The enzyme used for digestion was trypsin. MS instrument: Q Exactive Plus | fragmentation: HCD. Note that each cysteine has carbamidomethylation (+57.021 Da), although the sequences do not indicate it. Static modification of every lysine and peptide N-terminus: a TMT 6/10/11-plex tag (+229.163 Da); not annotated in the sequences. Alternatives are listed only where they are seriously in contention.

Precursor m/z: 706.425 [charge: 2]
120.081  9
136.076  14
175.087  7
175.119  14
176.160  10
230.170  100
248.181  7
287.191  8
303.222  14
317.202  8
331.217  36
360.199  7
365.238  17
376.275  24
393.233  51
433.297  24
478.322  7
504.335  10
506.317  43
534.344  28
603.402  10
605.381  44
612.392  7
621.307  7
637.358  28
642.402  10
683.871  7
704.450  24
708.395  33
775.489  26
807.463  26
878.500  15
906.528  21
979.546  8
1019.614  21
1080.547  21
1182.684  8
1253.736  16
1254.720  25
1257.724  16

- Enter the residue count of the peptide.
  Residues: 9.

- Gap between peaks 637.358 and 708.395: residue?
  Between the peaks lies a gap of 71.037, matching alanine (A), for which the residue mass is 71.037.

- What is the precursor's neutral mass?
  1410.835 Da, calculated as (m/z − 1.00728) × 2.

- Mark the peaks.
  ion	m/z
y1 +K	376.275
y2 +G	433.297
y3 +T	534.344
y4 +A	605.381
y5 +V	704.450
y6 +A	775.489
y7 +M	906.528
y8 +L	1019.614
b1 +Y	393.233
b2 +L	506.317
b3 +M	637.358
b4 +A	708.395
b5 +V	807.463
b6 +A	878.500
b7 +T	979.546
a1	365.238
a2	478.322
imm Y	136.076
intact tag	230.170

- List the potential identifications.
  YLMAVATGK (high, 99%)

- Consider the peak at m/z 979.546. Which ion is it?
  Assignment for m/z 979.546: b7, i.e. the first 7 residues (YLMAVAT), charge 1+.

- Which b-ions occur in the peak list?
  b1, b2, b3, b4, b5, b6 and b7.

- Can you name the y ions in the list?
  y1, y2, y3, y4, y5, y6, y7 and y8.